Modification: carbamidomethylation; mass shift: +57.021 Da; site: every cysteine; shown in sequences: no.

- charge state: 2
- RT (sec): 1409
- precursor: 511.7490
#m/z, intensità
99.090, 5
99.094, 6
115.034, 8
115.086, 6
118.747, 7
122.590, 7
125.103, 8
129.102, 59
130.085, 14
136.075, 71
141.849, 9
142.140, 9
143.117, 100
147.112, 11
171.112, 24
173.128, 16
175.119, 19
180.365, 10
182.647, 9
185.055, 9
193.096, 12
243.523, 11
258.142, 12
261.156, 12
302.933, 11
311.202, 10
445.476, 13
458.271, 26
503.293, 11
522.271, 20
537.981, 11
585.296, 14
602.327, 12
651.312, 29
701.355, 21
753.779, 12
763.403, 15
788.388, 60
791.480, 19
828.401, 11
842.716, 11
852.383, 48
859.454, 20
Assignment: GISNESM[+15.9949]LR
Probability correct: 98%
Chemical formula: C40H71N13O16S
Precursor error: -2.7 ppm
Cleavages seen: 5 of 8
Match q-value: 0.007
Protein: Alpha-2-macroglobulin domain protein (Fjoh_1529, A5FJR3)
Species: Flavobacterium johnsoniae
Neutral mass: 1021.483 Da
What each peak is:
a2	143.117
b2	171.112
y1	175.119
b3	258.142
y4-CH4SO	458.271
y4	522.271
y5	651.312
y6-CH4SO	701.355
y7-CH4SO	788.388
y7	852.383

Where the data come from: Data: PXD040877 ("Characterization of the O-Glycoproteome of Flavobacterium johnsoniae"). This sample is of Flavobacterium johnsoniae UW101 origin. The sample: strain: UW101; extract: SDS-PAGE gel bands, trypsin digest. The proteins had been digested by trypsin. The instrument used was Orbitrap Fusion Lumos.